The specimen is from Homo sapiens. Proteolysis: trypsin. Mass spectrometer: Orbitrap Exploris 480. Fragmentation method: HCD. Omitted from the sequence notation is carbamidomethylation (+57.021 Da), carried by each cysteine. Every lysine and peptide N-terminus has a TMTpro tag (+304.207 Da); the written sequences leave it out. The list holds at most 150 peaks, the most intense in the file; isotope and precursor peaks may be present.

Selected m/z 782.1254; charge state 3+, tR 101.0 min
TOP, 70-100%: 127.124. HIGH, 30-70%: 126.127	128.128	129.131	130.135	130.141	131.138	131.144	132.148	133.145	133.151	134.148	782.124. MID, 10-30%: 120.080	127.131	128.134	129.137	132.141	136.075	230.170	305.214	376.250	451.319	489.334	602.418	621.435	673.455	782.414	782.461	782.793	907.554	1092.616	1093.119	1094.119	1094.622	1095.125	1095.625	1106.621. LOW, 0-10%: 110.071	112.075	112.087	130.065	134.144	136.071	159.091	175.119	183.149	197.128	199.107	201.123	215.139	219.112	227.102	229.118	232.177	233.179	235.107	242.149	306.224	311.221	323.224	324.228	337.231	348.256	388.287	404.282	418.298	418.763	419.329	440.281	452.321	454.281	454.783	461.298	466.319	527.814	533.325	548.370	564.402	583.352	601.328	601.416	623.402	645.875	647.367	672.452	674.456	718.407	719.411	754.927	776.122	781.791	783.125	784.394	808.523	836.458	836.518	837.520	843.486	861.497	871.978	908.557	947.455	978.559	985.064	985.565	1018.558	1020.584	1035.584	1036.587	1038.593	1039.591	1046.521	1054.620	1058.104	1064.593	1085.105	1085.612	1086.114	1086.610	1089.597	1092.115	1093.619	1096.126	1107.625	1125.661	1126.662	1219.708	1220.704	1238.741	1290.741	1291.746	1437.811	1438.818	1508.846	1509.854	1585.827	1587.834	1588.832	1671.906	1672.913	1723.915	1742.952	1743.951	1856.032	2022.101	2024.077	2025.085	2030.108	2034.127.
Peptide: ALLAYAFALAGNQDKR[Methyl] (confidence 65%); else ALLAYAFALAGNQD[Methyl]KR (confidence 20%)
Too few site-determining ions to place the modification firmly.
Measured neutral mass: 2343.354 Da
Fragment ions for the first candidate: [(120.080, "immonium F"), (126.127, "reporter ion"), (127.124, "reporter ion"), (127.131, "reporter ion"), (128.128, "reporter ion"), (128.134, "reporter ion"), (129.131, "reporter ion"), (129.137, "reporter ion"), (130.135, "reporter ion"), (130.141, "reporter ion"), (131.138, "reporter ion"), (131.144, "reporter ion"), (132.141, "reporter ion"), (132.148, "reporter ion"), (133.145, "reporter ion"), (133.151, "reporter ion"), (134.144, "reporter ion"), (134.148, "reporter ion"), (136.075, "immonium Y"), (219.112, "internal AF"), (235.107, "internal AY"), (242.149, "internal LAG"), (305.214, "tag ion"), (311.221, "y2 2+"), (348.256, "a1"), (376.250, "b1"), (489.334, "b2"), (602.418, "b3"), (621.435, "y2"), (645.875, "y9 2+"), (673.455, "b4"), (674.456, "b4 isotope"), (719.411, "y10 2+"), (754.927, "y11 2+"), (776.122, "parent-H2O 3+"), (782.124, "parent 3+"), (782.461, "parent 3+ isotope"), (782.793, "parent 3+ 2nd isotope"), (783.125, "parent 3+ 3rd isotope"), (808.523, "a5"), (836.458, "y12 2+"), (836.518, "b5"), (837.520, "b5 isotope"), (871.978, "y13 2+"), (907.554, "b6"), (908.557, "b6 isotope"), (978.559, "y5"), (985.064, "y15 2+"), (985.565, "y15 2+ isotope"), (1018.558, "y6-NH3"), (1035.584, "y6"), (1036.587, "y6 isotope"), (1054.620, "b7"), (1089.597, "y7-NH3"), (1106.621, "y7"), (1107.625, "y7 isotope"), (1125.661, "b8"), (1126.662, "b8 isotope"), (1219.708, "y8"), (1220.704, "y8 isotope"), (1238.741, "b9"), (1290.741, "y9"), (1291.746, "y9 isotope"), (1437.811, "y10"), (1438.818, "y10 isotope"), (1508.846, "y11"), (1509.854, "y11 isotope"), (1671.906, "y12"), (1672.913, "y12 isotope"), (1723.915, "b14"), (1742.952, "y13"), (1743.951, "y13 isotope"), (1856.032, "y14")]